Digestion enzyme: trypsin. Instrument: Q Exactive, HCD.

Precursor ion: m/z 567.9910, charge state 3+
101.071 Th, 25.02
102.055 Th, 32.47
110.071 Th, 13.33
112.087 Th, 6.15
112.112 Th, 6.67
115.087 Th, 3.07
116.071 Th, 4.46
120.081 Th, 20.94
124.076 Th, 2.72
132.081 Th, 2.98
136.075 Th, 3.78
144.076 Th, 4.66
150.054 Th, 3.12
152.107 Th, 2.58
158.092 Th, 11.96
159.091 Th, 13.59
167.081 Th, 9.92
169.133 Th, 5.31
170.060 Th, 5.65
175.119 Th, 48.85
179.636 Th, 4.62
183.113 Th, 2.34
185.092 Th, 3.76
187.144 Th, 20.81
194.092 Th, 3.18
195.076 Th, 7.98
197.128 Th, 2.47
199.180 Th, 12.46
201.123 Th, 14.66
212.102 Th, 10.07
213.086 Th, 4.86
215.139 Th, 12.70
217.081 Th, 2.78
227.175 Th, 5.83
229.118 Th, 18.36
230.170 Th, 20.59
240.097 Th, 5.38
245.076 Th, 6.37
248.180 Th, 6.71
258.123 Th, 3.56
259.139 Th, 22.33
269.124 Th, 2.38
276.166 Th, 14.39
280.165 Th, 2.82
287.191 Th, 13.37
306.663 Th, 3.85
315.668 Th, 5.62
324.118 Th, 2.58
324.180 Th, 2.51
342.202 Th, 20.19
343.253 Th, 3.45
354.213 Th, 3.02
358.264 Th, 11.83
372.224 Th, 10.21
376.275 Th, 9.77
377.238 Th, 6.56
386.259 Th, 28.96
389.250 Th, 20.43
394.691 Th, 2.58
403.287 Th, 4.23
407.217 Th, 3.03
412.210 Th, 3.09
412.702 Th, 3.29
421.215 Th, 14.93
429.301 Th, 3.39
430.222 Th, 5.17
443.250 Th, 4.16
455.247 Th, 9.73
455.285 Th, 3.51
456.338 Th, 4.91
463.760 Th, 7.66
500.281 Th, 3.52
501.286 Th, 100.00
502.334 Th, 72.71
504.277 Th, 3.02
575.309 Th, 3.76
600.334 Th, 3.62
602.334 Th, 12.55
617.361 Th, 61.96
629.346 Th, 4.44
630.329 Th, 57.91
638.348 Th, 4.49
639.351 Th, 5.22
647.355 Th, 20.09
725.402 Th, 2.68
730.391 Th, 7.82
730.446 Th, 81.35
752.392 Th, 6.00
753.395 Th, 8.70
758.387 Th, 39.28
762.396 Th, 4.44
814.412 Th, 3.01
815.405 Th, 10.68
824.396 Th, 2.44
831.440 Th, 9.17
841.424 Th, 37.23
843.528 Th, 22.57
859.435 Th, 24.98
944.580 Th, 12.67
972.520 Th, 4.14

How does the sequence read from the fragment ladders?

Charge 3+ and m/z 567.9910 put the neutral mass of the precursor at 1700.951 Da.

y ladder (C-terminus first), start = water + proton (19.018):
y1 175.119: +156.101 = R
y2 276.166: +101.047 = T
y3 389.250: +113.084 = L/I
y4 502.334: +113.084 = L/I
y5 617.361: +115.027 = D
y6 730.446: +113.085 = L/I
y7 843.528: +113.082 = L/I
y8 944.580: +101.052 = T
Remaining mass between the last y ion and MH+: 757.38 = a stretch of undetermined residues

The b ladder begins at 1.007 (a proton) and is read from the N-terminus:
b1 287.191: +286.184 = G with the terminal +229.16
b2 386.259: +99.068 = V
b3 501.286: +115.027 = D
b4 630.329: +129.043 = E
b5 758.387: +128.058 = Q
b6 859.435: +101.048 = T
b7 972.520: +113.085 = L/I

The sequence assigned to this spectrum is (tmt)-GVDEQTIIDILTR, and its computed mass is 1700.951 Da. Telling L from I takes more than these masses.

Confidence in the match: 99%
Assigned peaks: 101.071: imm(Q), 102.055: imm(E), 112.087: imm(R-NH3), 158.092: y1-NH3, 175.119: y1, 187.144: int. TI-CO, 197.128: int. TI-H2O, 199.180: int. II-CO, 201.123: int. ID-CO, 215.139: int. TI, 217.081: int. DE-CO, 227.175: int. II, 229.118: int. ID, 230.170: intact tag, 245.076: int. DE, 259.139: y2-NH3, 276.166: y2, 287.191: b1, 342.202: int. IID, 358.264: a2, 372.224: y3-NH3, 386.259: b2, 389.250: y3, 443.250: int. TIID, 455.285: int. IIDI, 501.286: b3, 502.334: y4, 600.334: y5-NH3, 602.334: a4, 617.361: y5, 630.329: b4, 730.391: a5, 730.446: y6, 758.387: b5, 831.440: a6, 841.424: b6-H2O, 843.528: y7, 859.435: b6, 944.580: y8, 972.520: b7